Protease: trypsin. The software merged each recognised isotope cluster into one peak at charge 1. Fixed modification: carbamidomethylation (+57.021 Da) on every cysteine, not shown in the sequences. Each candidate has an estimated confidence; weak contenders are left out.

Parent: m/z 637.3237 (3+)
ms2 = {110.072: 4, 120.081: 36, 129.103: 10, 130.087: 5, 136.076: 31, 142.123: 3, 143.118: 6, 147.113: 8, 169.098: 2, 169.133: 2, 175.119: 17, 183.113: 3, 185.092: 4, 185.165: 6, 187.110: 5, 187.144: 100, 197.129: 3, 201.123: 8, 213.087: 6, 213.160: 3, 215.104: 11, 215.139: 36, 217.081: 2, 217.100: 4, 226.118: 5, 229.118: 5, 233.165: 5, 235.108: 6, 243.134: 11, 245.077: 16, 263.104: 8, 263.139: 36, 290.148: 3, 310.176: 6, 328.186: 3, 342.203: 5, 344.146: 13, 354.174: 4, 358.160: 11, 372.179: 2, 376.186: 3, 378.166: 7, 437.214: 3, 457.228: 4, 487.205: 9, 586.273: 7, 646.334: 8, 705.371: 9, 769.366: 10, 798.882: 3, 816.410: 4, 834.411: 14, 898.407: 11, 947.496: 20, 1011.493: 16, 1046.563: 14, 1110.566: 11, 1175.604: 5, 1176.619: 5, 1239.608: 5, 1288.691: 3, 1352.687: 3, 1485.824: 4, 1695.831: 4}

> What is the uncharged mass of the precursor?
1908.949 Da, obtained as 3 × (m/z − 1.00728).

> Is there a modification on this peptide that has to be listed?
Yes, namely oxidation on M12.

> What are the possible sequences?
TLVDELEVIEGM(ox)KFDR (high)

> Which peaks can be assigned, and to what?
- y1, 175.119
- y2, 290.148
- y3, 437.214
- y6, 769.366
- y7, 898.407
- y8, 1011.493
- y9, 1110.566
- y10, 1239.608
- y11, 1352.687
- y13^2, 798.882
- y14, 1695.831
- b2, 215.139
- y6-CH4SO, 705.371
- y7-CH4SO, 834.411
- y8-CH4SO, 947.496
- y9-CH4SO, 1046.563
- y10-CH4SO, 1175.604
- y11-CH4SO, 1288.691
- b2-H2O, 197.129
- a2, 187.144
- int LV-CO, 185.165
- int VD-CO, 187.110
- int EV-CO, 201.123
- int LV, 213.160
- int VD, 215.104
- int DE-CO, 217.081
- int EV, 229.118
- int FD-CO, 235.108
- int EL, 243.134
- int DE, 245.077
- int FD, 263.104
- int LVD, 328.186
- int LEV, 342.203
- int VDE, 344.146
- int DEL, 358.160
- int ELE, 372.179
- int LVDE, 457.228
- int DELE, 487.205
- imm(F), 120.081

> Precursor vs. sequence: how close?
The calculated m/z comes out at 637.3240, for an error of -0.5 ppm.

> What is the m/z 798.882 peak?
The peak at m/z 798.882 comes from y13^2, that is, the last 13 residues (DELEVIEGMKFDR), charge 2+.